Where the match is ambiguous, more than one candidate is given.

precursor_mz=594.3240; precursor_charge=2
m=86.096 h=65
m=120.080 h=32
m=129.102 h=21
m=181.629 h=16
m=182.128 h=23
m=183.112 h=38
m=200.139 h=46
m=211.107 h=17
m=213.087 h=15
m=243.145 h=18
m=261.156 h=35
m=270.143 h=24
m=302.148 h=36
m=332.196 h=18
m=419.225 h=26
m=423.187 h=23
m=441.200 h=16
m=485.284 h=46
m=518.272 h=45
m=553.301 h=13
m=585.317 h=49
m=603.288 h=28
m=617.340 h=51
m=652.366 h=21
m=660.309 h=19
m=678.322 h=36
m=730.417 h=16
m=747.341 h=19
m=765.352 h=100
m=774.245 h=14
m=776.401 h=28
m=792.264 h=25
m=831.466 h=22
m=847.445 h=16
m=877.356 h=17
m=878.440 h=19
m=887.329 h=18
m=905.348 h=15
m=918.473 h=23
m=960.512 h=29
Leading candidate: QVETIVWANK
Estimated confidence: 0.99
Mods: none
Elemental formula: C54H86N14O16
Theoretical neutral mass: 1186.6346 Da
Precursor mass error: -1.0 ppm
Share of listed intensity explained: 42%
Backbone bonds with an ion: 7 of 9
Measured neutral mass: 1186.633 Da
Residues the ladder does not order: Q1-V2, N9-K10
Labelled peaks: 86.096 [imm L/I], 129.102 [y_1-H2O], 200.139 [a_2], 211.107 [b_2-NH3], 243.145 [y_2-H2O], 261.156 [y_2], 332.196 [y_3], 441.200 [b_4-NH3], 518.272 [y_4], 553.301 [b_5-H2O], 585.317 [prec-H2O²⁺], 617.340 [y_5], 652.366 [b_6-H2O], 730.417 [y_6], 831.466 [y_7], 960.512 [y_8]

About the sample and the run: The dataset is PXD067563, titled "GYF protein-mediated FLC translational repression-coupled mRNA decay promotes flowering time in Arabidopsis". In terms of species, the sample is from Arabidopsis thaliana. Sample details: material: seedlings; time: 1 week old; genotype: wild type; treatment: GFP-Trap pull-down; extract: GFP-Trap immunoprecipitate, on-bead digest. Protease: trypsin. The instrument was Orbitrap Eclipse, and the fragmentation method was HCD.